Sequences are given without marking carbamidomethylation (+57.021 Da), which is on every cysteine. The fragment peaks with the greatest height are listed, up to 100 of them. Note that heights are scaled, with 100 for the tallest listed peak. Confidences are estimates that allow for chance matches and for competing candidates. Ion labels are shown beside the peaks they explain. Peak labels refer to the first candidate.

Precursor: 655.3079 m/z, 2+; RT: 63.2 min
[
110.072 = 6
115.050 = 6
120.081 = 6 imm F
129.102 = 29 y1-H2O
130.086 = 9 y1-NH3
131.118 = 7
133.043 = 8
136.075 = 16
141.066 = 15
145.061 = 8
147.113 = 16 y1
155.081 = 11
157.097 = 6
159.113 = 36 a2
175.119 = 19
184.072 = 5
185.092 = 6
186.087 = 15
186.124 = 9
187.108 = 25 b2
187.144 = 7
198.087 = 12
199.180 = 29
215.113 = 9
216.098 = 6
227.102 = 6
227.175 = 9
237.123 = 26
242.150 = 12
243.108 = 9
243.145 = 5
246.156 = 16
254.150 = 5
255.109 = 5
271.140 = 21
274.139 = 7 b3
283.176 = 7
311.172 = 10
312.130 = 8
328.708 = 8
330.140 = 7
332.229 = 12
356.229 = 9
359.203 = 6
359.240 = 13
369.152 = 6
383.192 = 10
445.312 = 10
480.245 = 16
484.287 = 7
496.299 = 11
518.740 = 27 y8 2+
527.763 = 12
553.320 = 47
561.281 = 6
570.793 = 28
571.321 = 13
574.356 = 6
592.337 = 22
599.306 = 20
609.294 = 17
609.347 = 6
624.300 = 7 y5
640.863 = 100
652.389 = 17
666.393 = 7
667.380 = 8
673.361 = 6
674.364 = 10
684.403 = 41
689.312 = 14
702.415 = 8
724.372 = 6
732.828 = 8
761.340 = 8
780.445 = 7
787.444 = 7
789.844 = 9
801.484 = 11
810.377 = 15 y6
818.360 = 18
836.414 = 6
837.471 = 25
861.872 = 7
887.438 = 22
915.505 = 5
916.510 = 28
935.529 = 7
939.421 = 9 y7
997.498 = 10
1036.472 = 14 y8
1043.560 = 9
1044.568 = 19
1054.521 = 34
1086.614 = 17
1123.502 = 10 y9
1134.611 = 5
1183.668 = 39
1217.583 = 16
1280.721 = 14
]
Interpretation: SVSPEWNESFK - 0.90
Modified residues: none
Monoisotopic mass: 1308.5986 Da
Explained intensity: 15%
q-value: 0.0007
From protein: Ca2-dependent lipid-binding protein CLB1/vesicle protein vp115/Granuphilin A, contains C2 domain (A0A0F7SPG2)
Position in protein: 1351-1361
Measured neutral mass: 1308.601 Da
Residues the ladder does not order: S1-V2, N7-F10
Apparently also in the isolation window: GGAGSGGGSCYGCGQVGHLAR [z=3] - b2 115.050, y1 175.119, b3 186.087, b4 243.108, y2 246.156, b5 330.140, y3 359.240, y4 496.299, y5 553.320, y6 652.389, y7 780.445, y8 837.471, y9 997.498, y10 1054.521, y11 1217.583

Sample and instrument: The sample was sourced from Phaffia rhodozyma. Conditions of this sample: strain: CBS 6938; genotype: wild type; material: cells; time: 12 h culture; extract: K-ε-GG ubiquitin remnant peptide enrichment. The protease used was trypsin. Acquisition: HCD on Q Exactive HF-X.